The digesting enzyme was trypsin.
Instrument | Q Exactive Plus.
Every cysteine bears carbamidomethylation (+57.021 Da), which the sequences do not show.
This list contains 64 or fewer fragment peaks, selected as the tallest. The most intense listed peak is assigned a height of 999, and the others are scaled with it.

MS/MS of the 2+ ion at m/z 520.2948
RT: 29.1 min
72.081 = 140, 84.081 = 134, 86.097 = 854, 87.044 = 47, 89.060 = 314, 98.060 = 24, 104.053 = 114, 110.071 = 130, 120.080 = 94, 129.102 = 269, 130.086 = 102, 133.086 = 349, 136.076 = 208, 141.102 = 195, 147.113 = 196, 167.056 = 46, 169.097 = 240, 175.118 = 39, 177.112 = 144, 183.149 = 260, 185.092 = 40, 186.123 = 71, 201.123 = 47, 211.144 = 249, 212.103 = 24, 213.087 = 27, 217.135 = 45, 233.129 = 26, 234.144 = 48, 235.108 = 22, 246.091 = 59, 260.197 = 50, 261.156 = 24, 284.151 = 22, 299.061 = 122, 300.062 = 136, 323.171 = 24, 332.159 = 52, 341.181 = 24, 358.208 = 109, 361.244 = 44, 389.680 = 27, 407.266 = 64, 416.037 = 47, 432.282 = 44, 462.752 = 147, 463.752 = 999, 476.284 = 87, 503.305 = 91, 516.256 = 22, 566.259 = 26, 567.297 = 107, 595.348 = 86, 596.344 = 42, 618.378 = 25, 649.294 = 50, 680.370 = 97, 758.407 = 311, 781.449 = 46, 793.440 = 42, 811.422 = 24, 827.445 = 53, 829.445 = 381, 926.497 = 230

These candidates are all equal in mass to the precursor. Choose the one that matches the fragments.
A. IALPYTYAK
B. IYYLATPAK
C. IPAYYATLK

Candidate C.

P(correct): 0.99
Interpreted peaks: 84.081 [immonium K-17] | 86.097 [immonium L/I] | 129.102 [y1-18] | 130.086 [y1-17] | 136.076 [immonium Y] | 141.102 [int PA-28] | 147.113 [y1] | 169.097 [int PA] | 183.149 [a2] | 211.144 [b2] | 235.108 [int AY] | 260.197 [y2] | 332.159 [int PAY] | 361.244 [y3] | 432.282 [y4] | 463.752 [y8^2] | 566.259 [int PAYYA] | 595.348 [y5] | 758.407 [y6] | 829.445 [y7] | 926.497 [y8]